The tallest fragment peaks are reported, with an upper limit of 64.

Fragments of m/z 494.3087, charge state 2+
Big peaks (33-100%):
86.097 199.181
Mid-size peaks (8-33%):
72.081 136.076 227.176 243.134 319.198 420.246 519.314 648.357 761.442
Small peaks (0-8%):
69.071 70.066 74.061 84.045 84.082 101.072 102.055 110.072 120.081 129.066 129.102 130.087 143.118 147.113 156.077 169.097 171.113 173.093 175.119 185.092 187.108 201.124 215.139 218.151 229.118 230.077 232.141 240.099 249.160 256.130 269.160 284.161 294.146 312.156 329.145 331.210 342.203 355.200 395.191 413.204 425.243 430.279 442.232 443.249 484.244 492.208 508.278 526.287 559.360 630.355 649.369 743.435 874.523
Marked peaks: 147.11: y1 +K, 218.15: y2 +A, 319.20: y3 +T, 420.25: y4 +T, 519.31: y5 +V, 648.36: y6 +E, 761.44: y7 +I, 874.52: y8 +I, 227.18: b2 +LI, 129.10: y1-H2O, 130.09: y1-NH3, 201.12: y2-NH3, 743.44: y7-H2O, 199.18: a2, 173.09: int(TA), 215.14: int(IE-CO), 229.12: int(EV), 243.13: int(IE), 342.20: int(IEV), 443.25: int(IEVT), 72.08: imm. V, 74.06: imm. T, 84.05: imm. E-H2O, 84.08: imm. K-NH3, 86.10: imm. L/I, 102.06: imm. E
Candidates, best first:
- LIIEVTTAK (high)
Elemental formula: C45H82N10O14 | Calculated monoisotopic mass: 986.6012 Da | Bonds covered: 8 of 8 | From protein: ALG-1 INteracting protein (ain-1, Q17740) | Position in protein: 593-601

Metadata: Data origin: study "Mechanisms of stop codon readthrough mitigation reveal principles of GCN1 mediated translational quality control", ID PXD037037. Species listed for the study: Caenorhabditis elegans and Homo sapiens. The peptides come from proteins digested with trypsin. The measurements used Q Exactive HF as the mass spectrometer and HCD for fragmentation.